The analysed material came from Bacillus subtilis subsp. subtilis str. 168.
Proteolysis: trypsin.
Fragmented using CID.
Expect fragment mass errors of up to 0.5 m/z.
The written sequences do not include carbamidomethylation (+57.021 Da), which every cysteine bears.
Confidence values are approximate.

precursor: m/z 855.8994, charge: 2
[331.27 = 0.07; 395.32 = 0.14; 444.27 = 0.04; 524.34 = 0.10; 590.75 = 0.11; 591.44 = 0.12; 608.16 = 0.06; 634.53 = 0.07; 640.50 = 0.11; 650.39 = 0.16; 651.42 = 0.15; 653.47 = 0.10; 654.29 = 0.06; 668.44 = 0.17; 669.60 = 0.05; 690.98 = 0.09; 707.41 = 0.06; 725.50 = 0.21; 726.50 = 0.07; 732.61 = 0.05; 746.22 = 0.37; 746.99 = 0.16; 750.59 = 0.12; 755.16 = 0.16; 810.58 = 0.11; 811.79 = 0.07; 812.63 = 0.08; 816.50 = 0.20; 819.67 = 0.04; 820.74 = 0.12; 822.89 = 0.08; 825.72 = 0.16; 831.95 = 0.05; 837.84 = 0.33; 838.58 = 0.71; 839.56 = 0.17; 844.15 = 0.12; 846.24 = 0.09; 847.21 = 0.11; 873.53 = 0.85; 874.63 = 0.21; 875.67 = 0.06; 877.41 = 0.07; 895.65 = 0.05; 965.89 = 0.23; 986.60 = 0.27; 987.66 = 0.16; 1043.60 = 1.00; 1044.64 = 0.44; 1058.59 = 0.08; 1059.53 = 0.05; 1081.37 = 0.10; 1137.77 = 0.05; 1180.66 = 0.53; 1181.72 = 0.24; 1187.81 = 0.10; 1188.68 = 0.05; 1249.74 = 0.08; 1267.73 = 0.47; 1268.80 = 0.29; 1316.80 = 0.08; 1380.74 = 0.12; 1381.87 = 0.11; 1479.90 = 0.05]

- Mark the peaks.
  331.27 [b(3)], 395.32 [y(3)], 444.27 [b(4)], 524.34 [y(4)], 634.53 [y(11)++], 640.50 [a(6)], 650.39 [b(6)-H2O], 653.47 [y(5)], 654.29 [y(5) isotope], 668.44 [b(6)], 669.60 [b(6) isotope], 690.98 [y(12)++], 707.41 [b(7)-H2O], 725.50 [b(7)], 726.50 [b(7) isotope], 746.22 [y(13)-H2O++], 755.16 [y(13)++], 810.58 [a(8)], 816.50 [y(6)], 820.74 [y(14)++], 838.58 [b(8)], 839.56 [b(8) isotope], 847.21 [parent-H2O++], 873.53 [y(7)], 874.63 [y(7) isotope], 895.65 [b(9)], 986.60 [y(8)], 987.66 [y(8) isotope], 1043.60 [y(9)], 1044.64 [y(9) isotope], 1058.59 [b(10)], 1059.53 [b(10) isotope], 1180.66 [y(10)], 1181.72 [y(10) isotope], 1187.81 [b(11)], 1188.68 [b(11) isotope], 1249.74 [y(11)-H2O], 1267.73 [y(11)], 1268.80 [y(11) isotope], 1316.80 [b(12)], 1380.74 [y(12)], 1381.87 [y(12) isotope], 1479.90 [b(13)]

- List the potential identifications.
  AMQLSHGIGYEEYGR
Confidence: 0.99

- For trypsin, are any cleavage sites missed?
  It has none.

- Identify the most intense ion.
  m/z: 1043.60 | Ion: y(9) | Description: the last 9 residues (GIGYEEYGR), charge 1+

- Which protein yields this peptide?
  Uncharacterized protein YuzK (yuzK, C0H3Q9), residues 4 to 18.